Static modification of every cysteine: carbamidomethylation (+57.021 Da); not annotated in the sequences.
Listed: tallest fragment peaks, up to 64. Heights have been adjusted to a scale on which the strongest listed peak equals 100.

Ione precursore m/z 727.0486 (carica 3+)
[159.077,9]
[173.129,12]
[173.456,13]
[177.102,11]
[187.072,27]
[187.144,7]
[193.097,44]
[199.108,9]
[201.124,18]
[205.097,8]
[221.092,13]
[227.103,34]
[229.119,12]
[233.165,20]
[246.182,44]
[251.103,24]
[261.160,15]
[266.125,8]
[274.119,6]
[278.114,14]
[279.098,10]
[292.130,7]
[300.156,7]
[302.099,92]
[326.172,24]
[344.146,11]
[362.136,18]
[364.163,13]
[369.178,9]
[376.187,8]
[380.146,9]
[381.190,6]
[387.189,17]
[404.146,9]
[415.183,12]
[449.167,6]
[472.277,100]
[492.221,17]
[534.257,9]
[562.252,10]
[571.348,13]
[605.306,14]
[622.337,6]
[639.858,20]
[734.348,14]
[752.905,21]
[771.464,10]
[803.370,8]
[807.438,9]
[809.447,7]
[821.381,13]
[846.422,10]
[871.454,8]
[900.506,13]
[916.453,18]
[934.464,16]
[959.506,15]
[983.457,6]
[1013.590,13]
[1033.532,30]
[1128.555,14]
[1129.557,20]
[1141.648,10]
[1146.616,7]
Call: ADDLFIPEHQLESIVPEVK (tentative); else ADDLFLPEHQLESIVPEVK (tentative)
I/L variants: identical fragment masses.
Observed mass: 2178.124 Da
Annotation, assuming the first:
[159.077,9] [a2]
[173.129,12] [?]
[173.456,13] [?]
[177.102,11] [?]
[187.072,27] [b2]
[187.144,7] [?]
[193.097,44] [?]
[199.108,9] [?]
[201.124,18] [?]
[205.097,8] [?]
[221.092,13] [?]
[227.103,34] [?]
[229.119,12] [?]
[233.165,20] [?]
[246.182,44] [y2]
[251.103,24] [?]
[261.160,15] [?]
[266.125,8] [?]
[274.119,6] [?]
[278.114,14] [?]
[279.098,10] [?]
[292.130,7] [?]
[300.156,7] [?]
[302.099,92] [b3]
[326.172,24] [internal-VPE]
[344.146,11] [internal-DDL]
[362.136,18] [?]
[364.163,13] [internal-PEH]
[369.178,9] [?]
[376.187,8] [internal-DLF]
[380.146,9] [?]
[381.190,6] [?]
[387.189,17] [a4]
[404.146,9] [?]
[415.183,12] [b4]
[449.167,6] [?]
[472.277,100] [y4]
[492.221,17] [internal-PEHQ]
[534.257,9] [a5]
[562.252,10] [b5]
[571.348,13] [y5]
[605.306,14] [internal-PEHQL]
[622.337,6] [?]
[639.858,20] [y11^2+]
[734.348,14] [internal-PEHQLE]
[752.905,21] [y13^2+]
[771.464,10] [y7]
[803.370,8] [?]
[807.438,9] [?]
[809.447,7] [y14^2+]
[821.381,13] [?]
[846.422,10] [?]
[871.454,8] [?]
[900.506,13] [y8]
[916.453,18] [?]
[934.464,16] [?]
[959.506,15] [?]
[983.457,6] [?]
[1013.590,13] [y9]
[1033.532,30] [?]
[1128.555,14] [?]
[1129.557,20] [?]
[1141.648,10] [y10]
[1146.616,7] [?]

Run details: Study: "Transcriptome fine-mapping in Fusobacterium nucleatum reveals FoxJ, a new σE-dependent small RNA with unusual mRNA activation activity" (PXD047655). The sample derives from Fusobacterium nucleatum subsp. nucleatum ATCC 23726. Sample conditions: strain: ATCC 23726; material: cells; genome: NZ_CP028109.1. Digest: trypsin. Fragmentation was carried out by HCD, with Orbitrap Fusion as the instrument.